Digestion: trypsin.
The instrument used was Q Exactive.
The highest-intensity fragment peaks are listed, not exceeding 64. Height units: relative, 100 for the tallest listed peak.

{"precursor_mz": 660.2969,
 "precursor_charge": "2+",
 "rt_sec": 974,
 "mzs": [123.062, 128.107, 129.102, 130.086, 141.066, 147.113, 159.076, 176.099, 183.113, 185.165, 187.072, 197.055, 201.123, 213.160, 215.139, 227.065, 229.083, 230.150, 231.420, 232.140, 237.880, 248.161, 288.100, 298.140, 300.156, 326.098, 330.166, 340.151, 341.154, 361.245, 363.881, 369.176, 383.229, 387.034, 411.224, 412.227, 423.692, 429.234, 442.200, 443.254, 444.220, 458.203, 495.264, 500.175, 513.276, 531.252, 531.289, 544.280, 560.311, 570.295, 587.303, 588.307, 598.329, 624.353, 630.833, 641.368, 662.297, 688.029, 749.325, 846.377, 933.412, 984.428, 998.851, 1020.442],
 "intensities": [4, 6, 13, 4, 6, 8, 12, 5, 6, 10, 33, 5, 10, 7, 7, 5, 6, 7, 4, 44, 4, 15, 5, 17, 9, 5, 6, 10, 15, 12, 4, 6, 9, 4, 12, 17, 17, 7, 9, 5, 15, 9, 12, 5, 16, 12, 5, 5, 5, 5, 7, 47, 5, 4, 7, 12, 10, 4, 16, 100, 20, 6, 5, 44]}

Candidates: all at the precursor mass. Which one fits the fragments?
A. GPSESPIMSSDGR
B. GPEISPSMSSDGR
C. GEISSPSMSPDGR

C
Number of matched b and y ions: 1 for A, 1 for B and 11 for C.

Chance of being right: 0.99
Assigned peaks: 159.076 a2, 183.113 internal-IS-H2O, 187.072 b2, 201.123 internal-IS, 232.140 y2, 300.156 b3, 330.166 internal-EIS, 369.176 b4-H2O, 423.692 y8++, 444.220 y4, 458.203 y9-H2O++, 531.252 y5, 662.297 y6, 749.325 y7, 846.377 y8, 933.412 y9, 1020.442 y10